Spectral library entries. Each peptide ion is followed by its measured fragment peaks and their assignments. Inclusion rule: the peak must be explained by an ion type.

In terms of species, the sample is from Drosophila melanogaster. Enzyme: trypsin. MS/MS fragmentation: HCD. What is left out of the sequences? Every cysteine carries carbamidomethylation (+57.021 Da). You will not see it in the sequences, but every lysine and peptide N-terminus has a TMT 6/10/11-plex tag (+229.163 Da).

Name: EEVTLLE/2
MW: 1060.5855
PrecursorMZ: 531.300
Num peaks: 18
148.061 44 y1
187.144 2 int(TL-CO)
215.140 3 int(TL)
230.171 14 cleaved tag
243.135 2 y2-H2O
261.145 15 y2
331.219 8 a1
359.213 15 b1
460.262 12 a2
488.257 63 b2
559.331 14 a3
587.326 61 b3
660.379 14 a4
670.363 69 b4-H2O
688.373 100 b4
773.462 12 a5
783.449 9 b5-H2O
801.457 20 b5
ID confidence: high

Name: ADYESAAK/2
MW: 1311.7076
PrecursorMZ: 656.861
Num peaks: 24
136.076 36 imm. Y
143.082 7 int(AA)
230.171 100 cleaved tag
273.213 18 a1
301.208 17 b1
376.276 34 y1
416.235 72 b2
447.314 21 y2
518.351 13 y3
551.303 10 a3
579.299 16 b3
605.383 29 y4
680.346 13 a4
708.341 32 b4
734.426 13 y5
767.379 7 a5
777.363 6 b5-H2O
795.374 27 b5
838.417 11 a6
848.401 7 b6-H2O
866.411 25 b6
897.490 25 y6
937.449 16 b7
1012.518 15 y7
ID confidence: high